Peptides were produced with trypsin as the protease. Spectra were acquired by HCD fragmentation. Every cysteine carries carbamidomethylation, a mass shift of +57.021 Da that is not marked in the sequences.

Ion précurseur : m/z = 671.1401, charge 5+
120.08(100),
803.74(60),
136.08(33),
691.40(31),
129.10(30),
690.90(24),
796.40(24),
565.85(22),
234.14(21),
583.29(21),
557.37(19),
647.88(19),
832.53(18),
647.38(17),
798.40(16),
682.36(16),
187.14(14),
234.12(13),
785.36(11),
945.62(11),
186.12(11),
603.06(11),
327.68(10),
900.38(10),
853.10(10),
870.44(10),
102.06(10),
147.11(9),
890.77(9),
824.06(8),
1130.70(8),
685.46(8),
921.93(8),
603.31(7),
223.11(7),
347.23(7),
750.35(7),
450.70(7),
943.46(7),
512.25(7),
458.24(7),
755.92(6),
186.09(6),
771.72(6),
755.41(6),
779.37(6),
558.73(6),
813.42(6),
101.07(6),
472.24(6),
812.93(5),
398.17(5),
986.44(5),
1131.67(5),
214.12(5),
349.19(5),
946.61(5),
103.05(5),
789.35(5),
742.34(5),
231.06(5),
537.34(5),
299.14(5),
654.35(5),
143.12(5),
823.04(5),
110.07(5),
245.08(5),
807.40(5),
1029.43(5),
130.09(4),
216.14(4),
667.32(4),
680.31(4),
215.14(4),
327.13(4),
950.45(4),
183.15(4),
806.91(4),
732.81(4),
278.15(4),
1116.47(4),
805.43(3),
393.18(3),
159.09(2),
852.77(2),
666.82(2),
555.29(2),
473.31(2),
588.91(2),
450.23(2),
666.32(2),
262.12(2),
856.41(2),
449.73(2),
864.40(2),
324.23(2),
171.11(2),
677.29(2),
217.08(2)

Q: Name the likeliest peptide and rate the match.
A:
1. GKYYAVNFPMRDGIDDESYGQIFKPIISK	very strong

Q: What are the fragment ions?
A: [(147.11, "y1"), (234.14, "y2"), (347.23, "y3"), (557.37, "y5"), (685.46, "y6"), (832.53, "y7"), (945.62, "y8"), (473.31, "y8++"), (537.34, "y9++"), (1130.70, "y10"), (565.85, "y10++"), (647.38, "y11++"), (690.90, "y12++"), (755.41, "y13++"), (812.93, "y14++"), (870.44, "y15++"), (803.74, "y21+++"), (852.77, "y22+++"), (890.77, "y23+++"), (186.12, "b2"), (349.19, "b3"), (512.25, "b4"), (583.29, "b5"), (682.36, "b6"), (796.40, "b7"), (943.46, "b8"), (472.24, "b8++"), (750.35, "b13++"), (806.91, "b14++"), (921.93, "b16++"), (986.44, "b17++"), (129.10, "y1-H2O"), (130.09, "y1-NH3"), (216.14, "y2-H2O"), (779.37, "b7-NH3"), (555.29, "a5"), (143.12, "int AV-CO"), (171.11, "int AV"), (186.09, "int GQ"), (214.12, "int VN"), (217.08, "int ES"), (231.06, "int DD"), (234.12, "int NF-CO"), (245.08, "int DE"), (262.12, "int NF"), (299.14, "int YY-CO"), (324.23, "int PII"), (327.13, "int YY"), (398.17, "int YYA"), (458.24, "int VNFP"), (101.07, "immonium Q"), (102.06, "immonium E"), (120.08, "immonium F"), (136.08, "immonium Y"), (647.88, "y11++ isotope"), (691.40, "y12++ isotope"), (755.92, "y13++ isotope"), (813.42, "y14++ isotope")]

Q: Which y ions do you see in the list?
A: y1, y2, y3, y5, y6, y7, y8, y9, y10, y11, y12, y13, y14, y15, y21, y22 and y23.